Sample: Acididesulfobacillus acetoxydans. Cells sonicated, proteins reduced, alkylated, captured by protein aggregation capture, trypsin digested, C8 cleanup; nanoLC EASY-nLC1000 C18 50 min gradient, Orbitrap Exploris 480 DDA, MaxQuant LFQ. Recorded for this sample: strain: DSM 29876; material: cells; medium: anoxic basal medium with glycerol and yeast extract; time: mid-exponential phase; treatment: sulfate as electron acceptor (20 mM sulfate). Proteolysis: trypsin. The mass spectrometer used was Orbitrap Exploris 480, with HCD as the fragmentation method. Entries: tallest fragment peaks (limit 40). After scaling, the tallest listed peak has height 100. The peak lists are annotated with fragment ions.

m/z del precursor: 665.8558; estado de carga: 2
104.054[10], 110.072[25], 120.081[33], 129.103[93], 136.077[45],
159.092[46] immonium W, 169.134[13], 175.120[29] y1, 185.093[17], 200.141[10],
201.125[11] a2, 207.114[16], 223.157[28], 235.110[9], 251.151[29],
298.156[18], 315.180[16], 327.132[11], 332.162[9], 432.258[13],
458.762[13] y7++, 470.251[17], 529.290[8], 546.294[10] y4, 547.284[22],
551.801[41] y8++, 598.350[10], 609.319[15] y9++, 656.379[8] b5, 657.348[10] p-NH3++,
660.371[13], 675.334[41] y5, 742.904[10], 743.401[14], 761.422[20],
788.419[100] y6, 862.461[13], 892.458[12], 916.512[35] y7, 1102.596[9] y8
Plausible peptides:
- LDWKLEELER - 99%
Mods: none
Elemental formula: C60H95N15O19
Calculated mass: 1329.6929 Da
Precursor error: +3.1 ppm
Share of listed intensity explained: 41%
Bonds covered: 7 of 9
Protein match: Citrate lyase beta subunit-like (DEACI_2824, A0A8S0XZ75)
Protein positions: 104-113
Order not shown by the fragments: E7-E9